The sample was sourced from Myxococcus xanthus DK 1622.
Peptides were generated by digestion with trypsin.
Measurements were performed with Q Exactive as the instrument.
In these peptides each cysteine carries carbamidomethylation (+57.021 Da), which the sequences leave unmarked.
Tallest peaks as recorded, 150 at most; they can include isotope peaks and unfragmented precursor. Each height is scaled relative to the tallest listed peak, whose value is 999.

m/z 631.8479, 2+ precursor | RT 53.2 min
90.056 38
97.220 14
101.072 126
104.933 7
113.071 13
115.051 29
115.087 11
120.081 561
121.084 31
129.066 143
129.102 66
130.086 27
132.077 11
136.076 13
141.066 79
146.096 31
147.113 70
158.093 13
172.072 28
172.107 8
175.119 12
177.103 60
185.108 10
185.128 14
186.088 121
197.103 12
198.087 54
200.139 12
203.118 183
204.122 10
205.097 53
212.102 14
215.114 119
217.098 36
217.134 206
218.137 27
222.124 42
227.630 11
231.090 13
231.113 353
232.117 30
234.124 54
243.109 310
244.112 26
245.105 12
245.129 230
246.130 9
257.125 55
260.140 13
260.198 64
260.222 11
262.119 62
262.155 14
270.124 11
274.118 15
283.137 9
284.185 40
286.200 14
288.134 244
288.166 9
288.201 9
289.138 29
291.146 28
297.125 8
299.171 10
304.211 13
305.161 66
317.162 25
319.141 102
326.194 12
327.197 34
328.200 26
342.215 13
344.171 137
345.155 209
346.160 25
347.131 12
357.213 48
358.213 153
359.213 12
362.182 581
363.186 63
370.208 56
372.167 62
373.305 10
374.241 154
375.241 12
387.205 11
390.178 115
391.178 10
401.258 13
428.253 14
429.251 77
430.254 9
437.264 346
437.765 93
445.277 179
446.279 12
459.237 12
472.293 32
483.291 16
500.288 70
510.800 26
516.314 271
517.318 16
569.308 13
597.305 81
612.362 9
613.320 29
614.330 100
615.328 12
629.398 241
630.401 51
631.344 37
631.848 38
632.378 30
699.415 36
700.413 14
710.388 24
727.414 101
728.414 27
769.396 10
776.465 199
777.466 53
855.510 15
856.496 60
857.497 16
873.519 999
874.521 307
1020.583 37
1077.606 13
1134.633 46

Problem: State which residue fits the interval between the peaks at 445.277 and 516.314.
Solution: Observed difference: 71.037. Matching residue: alanine (A). Residue mass: 71.037.

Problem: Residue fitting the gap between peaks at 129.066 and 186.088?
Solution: The peaks are 57.022 apart, matching glycine (G) with residue mass 57.021.

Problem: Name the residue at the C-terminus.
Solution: K, that is, lysine.

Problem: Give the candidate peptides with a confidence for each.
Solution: GAGGFPFLAANLK
Certainty: 99%

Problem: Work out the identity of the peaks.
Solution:
873.52: y8
362.18: a5
120.08: Imm-F
437.26: y8++
243.11: b4
874.52: y8 iso1
516.31: y5
629.40: y6
245.13: internal-FP
217.13: internal-FP-CO
776.47: y7
445.28: y4
374.24: y3
358.21: internal-PFL
129.07: b2
101.07: a2
186.09: b3
215.11: a4
390.18: b5
614.33: internal-PFLAAN
437.77: y8++ iso1
429.25: internal-PFLA
500.29: internal-PFLAA
147.11: y1
129.10: y1-H2O
260.20: y2
363.19: a5 iso1
372.17: b5-H2O
262.12: internal-GGF
177.10: internal-GF-CO
856.50: y8-NH3
370.21: internal-LAAN
257.13: internal-AAN
777.47: y7 iso1
205.10: internal-GF
630.40: y6 iso1
357.21: y3-NH3
1134.63: y11
631.85: p++
1020.58: y9
121.08: Imm-F iso1
115.05: internal-GG
130.09: y1-NH3
218.14: internal-FP-CO iso1
510.80: y9++
244.11: b4 iso1
857.50: y8-NH3 iso1
517.32: y5 iso1
428.25: y4-NH3
185.13: internal-LA
158.09: a3
1077.61: y10
375.24: y3 iso1
615.33: internal-PFLAAN iso1
359.21: internal-PFL iso1
446.28: y4 iso1
391.18: b5 iso1
299.17: internal-ANL
246.13: internal-FP iso1
430.25: internal-PFLA iso1

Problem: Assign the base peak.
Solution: That peak, m/z 873.519, is y8: the last 8 residues (PFLAANLK), charge 1+.

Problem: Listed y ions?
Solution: y1, y2, y3, y4, y5, y6, y7, y8, y9, y10 and y11.

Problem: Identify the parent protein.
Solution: 5'-nucleotidase family protein (MXAN_2470, Q1D9I3), residues 158 to 170.

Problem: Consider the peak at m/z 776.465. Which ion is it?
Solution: What appears at m/z 776.465 is y7, namely the last 7 residues (FLAANLK), charge 1+.